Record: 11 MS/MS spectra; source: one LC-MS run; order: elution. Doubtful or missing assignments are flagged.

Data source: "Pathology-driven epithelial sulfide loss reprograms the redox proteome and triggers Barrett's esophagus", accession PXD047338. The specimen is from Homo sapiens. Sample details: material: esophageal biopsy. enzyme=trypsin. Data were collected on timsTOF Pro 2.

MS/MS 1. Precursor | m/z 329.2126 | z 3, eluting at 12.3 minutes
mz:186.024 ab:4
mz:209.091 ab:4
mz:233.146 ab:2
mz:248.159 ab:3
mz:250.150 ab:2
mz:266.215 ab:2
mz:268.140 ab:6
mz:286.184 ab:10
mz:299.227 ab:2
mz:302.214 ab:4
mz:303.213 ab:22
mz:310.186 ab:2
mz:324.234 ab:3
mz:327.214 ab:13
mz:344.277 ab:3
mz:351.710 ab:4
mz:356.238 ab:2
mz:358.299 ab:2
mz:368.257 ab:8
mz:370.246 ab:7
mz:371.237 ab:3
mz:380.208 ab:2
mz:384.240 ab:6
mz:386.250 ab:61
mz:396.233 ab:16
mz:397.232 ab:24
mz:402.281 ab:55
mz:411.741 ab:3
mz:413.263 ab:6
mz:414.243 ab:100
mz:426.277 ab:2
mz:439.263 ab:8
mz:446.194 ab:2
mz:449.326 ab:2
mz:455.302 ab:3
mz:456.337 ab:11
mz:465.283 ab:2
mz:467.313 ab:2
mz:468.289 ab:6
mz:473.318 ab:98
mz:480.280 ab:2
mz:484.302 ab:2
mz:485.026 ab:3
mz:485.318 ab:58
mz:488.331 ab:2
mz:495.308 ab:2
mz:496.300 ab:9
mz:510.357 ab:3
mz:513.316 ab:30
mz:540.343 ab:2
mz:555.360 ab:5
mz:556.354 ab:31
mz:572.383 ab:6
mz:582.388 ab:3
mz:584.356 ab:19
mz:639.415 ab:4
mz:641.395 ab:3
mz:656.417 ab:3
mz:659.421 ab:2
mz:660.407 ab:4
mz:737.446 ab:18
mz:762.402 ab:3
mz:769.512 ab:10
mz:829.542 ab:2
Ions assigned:
  248.159 b_5-H2O++
  286.184 y_2-NH3
  303.213 y_2
  310.186 b_3-NH3
  327.214 b_3
  386.250 a_4
  396.233 b_4-H2O
  402.281 y_3
  414.243 b_4
  473.318 y_4
  485.318 a_5
  495.308 b_5-H2O
  513.316 b_5
  555.360 y_5-NH3
  556.354 a_6
  572.383 y_5
  584.356 b_6
  659.421 y_6
  829.542 y_8
Putative peptide: RLGSVAVKR, probability 0.99
Explained intensity: 72% | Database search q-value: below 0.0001

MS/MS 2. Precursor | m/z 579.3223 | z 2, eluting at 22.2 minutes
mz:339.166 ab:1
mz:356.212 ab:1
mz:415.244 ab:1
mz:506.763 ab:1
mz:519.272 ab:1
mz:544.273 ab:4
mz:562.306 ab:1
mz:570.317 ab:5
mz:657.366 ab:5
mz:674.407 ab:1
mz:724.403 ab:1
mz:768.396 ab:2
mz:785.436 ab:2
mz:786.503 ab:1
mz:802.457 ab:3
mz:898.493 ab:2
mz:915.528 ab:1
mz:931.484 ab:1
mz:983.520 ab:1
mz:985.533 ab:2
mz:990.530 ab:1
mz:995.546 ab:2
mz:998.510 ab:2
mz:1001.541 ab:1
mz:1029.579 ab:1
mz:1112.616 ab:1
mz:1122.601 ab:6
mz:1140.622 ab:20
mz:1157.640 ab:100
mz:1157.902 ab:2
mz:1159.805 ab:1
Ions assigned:
  339.166 b_3-NH3
  415.244 y_3-NH3
  544.273 y_4-NH3
  570.317 parent-H2O++
  657.366 y_5-NH3
  674.407 y_5
  785.436 y_6-NH3
  802.457 y_6
  898.493 y_7-NH3
  915.528 y_7
  983.520 b_8
  1029.579 y_8
  1157.640 parent
Putative peptide: QNLQLETRR, probability 0.99
Explained intensity: 73% | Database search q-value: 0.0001

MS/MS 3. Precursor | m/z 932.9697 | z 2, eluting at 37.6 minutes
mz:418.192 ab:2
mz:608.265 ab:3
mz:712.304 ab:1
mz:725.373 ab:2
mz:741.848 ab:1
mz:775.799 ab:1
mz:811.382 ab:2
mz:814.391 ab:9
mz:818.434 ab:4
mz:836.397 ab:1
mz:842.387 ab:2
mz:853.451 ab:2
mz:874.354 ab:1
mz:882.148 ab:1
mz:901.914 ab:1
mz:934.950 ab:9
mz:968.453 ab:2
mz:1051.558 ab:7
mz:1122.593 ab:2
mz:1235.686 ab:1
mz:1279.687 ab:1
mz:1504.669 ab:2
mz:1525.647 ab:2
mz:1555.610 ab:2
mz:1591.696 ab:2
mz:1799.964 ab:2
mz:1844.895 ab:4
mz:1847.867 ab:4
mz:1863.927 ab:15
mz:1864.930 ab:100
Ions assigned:
  418.192 b_4
  814.391 b_8
  853.451 y_8
  1051.558 y_10
  1122.593 y_11
  1235.686 y_12
  1864.930 parent
Putative peptide: SDKSPDLAPTPAPQSTPR, probability 0.90
Explained intensity: 66% | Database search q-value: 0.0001

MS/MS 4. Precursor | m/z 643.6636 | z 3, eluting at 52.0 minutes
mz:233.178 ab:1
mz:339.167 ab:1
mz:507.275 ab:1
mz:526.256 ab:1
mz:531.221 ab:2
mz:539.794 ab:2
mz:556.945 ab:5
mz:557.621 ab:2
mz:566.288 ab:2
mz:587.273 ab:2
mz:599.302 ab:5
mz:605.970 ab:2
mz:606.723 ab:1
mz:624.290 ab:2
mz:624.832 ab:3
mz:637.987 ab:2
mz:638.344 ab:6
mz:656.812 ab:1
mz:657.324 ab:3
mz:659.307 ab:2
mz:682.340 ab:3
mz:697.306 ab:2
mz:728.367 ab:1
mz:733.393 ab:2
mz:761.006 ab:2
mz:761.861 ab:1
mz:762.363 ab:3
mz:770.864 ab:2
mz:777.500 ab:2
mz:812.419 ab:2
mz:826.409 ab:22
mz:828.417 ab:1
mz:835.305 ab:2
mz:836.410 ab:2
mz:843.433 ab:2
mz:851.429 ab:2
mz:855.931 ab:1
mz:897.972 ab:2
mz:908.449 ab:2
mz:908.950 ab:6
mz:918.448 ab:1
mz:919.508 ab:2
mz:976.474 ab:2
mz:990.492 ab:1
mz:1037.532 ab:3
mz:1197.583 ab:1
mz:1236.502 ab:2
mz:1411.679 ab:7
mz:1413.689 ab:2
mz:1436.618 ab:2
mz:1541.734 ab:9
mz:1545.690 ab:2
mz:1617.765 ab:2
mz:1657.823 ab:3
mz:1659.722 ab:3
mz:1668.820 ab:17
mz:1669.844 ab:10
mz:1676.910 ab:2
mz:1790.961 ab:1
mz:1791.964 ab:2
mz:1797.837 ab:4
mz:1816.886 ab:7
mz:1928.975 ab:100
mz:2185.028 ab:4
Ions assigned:
  556.945 y_14+++
  566.288 y_4
  599.302 y_10++
  605.970 y_15+++
  637.987 parent-NH3+++
  656.812 y_11++
  682.340 b_12++
  761.861 y_13-H2O++
  762.363 y_13-NH3++
  770.864 y_13++
  826.409 y_6
  908.449 y_15++
  918.448 b_8
  1197.583 y_10
  1411.679 y_12
  1668.820 y_14
  1928.975 parent
Putative peptide: LFKEVDGEGKPYYEVR, probability 0.99
Explained intensity: 59% | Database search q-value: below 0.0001

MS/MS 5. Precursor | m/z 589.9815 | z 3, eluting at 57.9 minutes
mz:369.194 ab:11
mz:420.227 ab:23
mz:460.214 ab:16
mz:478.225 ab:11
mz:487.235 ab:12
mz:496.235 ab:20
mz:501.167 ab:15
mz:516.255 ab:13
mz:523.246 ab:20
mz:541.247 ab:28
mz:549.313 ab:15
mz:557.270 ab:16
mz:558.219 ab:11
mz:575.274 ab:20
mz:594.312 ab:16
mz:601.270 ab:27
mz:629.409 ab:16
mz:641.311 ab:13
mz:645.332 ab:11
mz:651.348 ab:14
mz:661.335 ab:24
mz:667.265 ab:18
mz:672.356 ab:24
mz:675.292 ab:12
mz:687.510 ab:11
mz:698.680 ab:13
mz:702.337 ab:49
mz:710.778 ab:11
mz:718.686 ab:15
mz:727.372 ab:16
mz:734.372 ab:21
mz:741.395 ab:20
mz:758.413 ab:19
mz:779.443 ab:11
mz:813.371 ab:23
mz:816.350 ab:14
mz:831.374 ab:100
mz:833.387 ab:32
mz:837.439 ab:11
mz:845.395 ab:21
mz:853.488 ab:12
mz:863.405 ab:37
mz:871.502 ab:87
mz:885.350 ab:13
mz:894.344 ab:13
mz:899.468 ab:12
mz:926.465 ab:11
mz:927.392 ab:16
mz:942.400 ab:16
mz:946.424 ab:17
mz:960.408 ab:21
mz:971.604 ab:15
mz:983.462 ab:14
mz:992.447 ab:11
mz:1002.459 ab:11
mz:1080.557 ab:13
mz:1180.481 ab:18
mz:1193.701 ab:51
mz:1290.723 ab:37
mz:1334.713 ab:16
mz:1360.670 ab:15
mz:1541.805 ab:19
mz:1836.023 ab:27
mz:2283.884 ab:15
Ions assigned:
  460.214 b_4-H2O
  478.225 b_4
  557.270 b_5-H2O
  575.274 b_5
  741.395 y_6-NH3
  758.413 y_6
  871.502 y_7
  1290.723 y_11
Putative peptide: QTFTPPPQLQQQQVK, probability 0.90
Explained intensity: 17% | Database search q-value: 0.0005

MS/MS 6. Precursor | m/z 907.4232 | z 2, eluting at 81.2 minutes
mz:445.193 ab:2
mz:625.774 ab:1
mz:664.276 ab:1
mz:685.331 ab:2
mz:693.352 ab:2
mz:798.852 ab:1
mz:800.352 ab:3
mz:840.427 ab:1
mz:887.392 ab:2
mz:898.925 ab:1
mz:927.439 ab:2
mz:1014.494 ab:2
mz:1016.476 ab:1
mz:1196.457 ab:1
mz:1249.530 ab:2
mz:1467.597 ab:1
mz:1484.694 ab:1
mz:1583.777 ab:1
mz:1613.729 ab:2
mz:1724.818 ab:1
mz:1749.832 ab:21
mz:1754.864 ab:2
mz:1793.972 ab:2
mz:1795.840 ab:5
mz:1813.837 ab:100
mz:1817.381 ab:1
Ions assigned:
  445.193 b_4
  685.331 y_12++
  693.352 y_6
  798.852 y_14-NH3++
  800.352 b_7
  840.427 y_7
  887.392 b_8
  898.925 parent-NH3++
  1014.494 y_9
  1249.530 b_11
  1467.597 b_13
  1484.694 y_13
  1613.729 y_14
  1813.837 parent
Putative peptide: SIEDFAHSSFQM[Oxidation]ALSK, probability 0.90
Explained intensity: 76% | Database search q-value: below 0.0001

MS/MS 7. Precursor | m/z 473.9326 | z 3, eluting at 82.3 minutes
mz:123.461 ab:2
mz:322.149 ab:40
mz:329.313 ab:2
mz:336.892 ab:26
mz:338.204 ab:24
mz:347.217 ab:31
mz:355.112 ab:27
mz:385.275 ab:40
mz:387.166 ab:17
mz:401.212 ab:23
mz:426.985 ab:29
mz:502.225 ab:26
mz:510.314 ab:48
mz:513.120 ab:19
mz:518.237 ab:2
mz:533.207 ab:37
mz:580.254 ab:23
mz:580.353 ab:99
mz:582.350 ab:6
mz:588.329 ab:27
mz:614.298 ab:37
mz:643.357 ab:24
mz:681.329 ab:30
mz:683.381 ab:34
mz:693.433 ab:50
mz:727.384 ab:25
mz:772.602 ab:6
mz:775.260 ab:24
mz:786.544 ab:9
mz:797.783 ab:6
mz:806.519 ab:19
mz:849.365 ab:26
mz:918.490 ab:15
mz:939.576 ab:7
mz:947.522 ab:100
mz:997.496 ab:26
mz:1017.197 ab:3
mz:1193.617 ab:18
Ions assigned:
  338.204 b_3-H2O
  347.217 y_6++
  580.353 y_5
  588.329 y_10-H2O++
  614.298 b_5
  693.433 y_6
  727.384 b_6
  806.519 y_7
Putative peptide: LLEEEIIAFSKK, probability 0.85; something unlisted, probability 0.15
Explained intensity: 31% | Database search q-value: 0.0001

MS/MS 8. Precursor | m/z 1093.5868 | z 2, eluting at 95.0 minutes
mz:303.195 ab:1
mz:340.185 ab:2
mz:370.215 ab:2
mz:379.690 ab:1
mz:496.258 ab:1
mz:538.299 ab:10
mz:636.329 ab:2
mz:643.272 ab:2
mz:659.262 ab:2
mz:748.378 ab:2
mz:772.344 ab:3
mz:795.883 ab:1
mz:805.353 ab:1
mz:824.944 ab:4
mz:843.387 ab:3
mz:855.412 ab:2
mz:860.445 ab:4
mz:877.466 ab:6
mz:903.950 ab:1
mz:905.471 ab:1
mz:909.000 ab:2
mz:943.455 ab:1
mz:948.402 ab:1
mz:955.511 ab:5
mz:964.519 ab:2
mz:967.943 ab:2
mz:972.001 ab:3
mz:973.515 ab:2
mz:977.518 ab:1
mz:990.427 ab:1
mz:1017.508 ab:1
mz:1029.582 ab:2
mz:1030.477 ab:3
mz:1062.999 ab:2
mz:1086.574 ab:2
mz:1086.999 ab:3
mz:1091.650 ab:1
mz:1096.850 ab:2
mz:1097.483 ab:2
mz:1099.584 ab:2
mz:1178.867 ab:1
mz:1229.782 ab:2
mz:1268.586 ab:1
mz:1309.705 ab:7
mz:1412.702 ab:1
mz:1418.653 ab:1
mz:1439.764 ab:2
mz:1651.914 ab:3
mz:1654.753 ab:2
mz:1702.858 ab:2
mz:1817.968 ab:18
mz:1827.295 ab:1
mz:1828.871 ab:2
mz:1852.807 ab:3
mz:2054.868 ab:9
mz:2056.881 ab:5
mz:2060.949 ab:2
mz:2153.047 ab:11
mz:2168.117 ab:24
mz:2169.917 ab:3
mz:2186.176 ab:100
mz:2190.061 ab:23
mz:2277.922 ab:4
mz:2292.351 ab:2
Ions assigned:
  370.215 b_3
  538.299 b_5
  824.944 y_18++
  860.445 b_8-NH3
  877.466 b_8
  909.000 y_20++
  955.511 y_11
  964.519 y_21-NH3++
  1029.582 y_22++
  1099.584 y_13
  1309.705 y_15
  2186.176 parent
Putative peptide: QLQPAPLEPLGSPDAGLGAAVGK, probability 0.90
Explained intensity: 45% | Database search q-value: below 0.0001

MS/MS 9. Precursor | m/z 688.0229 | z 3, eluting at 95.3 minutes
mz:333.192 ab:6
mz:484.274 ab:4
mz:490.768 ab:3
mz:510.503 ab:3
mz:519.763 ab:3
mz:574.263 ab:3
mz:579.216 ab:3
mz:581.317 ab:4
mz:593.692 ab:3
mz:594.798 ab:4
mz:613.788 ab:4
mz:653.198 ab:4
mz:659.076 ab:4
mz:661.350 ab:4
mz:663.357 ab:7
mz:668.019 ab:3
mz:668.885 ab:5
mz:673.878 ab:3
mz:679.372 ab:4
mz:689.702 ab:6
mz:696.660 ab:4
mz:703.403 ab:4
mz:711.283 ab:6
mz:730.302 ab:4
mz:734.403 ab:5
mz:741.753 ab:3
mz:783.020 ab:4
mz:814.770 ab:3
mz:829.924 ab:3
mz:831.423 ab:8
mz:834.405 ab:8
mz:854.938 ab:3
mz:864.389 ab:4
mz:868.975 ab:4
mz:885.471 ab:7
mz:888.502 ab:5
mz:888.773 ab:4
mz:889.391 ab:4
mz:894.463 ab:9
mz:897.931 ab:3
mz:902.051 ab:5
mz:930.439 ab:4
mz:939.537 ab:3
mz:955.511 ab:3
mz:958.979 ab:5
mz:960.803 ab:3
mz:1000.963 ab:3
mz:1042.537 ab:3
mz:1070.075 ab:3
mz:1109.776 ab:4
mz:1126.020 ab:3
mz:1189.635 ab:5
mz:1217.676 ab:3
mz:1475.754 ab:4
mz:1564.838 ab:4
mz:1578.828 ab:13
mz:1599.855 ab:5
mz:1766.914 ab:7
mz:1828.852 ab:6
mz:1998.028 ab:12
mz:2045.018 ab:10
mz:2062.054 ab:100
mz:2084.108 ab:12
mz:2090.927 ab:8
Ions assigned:
  829.924 y_14++
  888.502 y_8
  2062.054 parent
Putative peptide: M[Oxidation]KQVEELYHSLLELGEK, probability 0.60; something unlisted, probability 0.40

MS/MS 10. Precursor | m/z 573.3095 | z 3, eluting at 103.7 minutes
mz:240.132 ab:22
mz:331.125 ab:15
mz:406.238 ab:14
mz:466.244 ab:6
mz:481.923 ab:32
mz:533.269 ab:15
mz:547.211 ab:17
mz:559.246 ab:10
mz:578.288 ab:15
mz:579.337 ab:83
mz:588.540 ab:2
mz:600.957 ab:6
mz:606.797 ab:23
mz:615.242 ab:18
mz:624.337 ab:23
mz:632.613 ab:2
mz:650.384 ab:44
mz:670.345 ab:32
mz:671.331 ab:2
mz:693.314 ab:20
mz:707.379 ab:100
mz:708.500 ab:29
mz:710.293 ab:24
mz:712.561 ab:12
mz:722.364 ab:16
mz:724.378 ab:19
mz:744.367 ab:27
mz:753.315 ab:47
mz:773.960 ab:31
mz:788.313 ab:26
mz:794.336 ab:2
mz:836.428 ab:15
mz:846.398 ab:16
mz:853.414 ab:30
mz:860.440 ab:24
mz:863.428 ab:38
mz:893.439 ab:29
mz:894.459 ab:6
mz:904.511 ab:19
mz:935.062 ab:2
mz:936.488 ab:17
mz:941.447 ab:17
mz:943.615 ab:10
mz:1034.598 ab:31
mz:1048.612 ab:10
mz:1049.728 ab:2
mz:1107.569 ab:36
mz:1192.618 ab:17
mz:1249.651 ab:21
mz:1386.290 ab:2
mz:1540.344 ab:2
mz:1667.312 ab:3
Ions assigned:
  466.244 y_3
  670.345 b_7
  707.379 y_6
  1192.618 y_11
  1249.651 y_12
Putative peptide: NLLQGSGLDLGAIYQR, probability 0.90
Explained intensity: 16% | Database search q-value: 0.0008

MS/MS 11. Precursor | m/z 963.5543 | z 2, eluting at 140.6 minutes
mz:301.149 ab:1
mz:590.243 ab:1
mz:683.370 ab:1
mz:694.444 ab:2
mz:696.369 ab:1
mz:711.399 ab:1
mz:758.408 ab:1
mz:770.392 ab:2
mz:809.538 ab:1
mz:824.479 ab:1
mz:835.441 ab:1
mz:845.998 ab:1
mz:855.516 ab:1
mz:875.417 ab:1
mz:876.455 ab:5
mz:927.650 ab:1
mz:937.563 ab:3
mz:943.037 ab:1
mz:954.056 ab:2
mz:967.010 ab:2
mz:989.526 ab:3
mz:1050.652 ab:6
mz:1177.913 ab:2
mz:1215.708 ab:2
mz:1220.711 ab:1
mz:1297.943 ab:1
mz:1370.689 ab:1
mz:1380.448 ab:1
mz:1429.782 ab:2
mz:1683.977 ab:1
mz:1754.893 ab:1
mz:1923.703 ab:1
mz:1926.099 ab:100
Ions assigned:
  711.399 b_7
  824.479 b_8
  876.455 y_8
  937.563 b_9
  989.526 y_9
  1050.652 b_10
  1215.708 y_11
  1926.099 parent
Putative peptide: KDPLSGLLLLPAALEGYR, probability 0.60; something unlisted, probability 0.40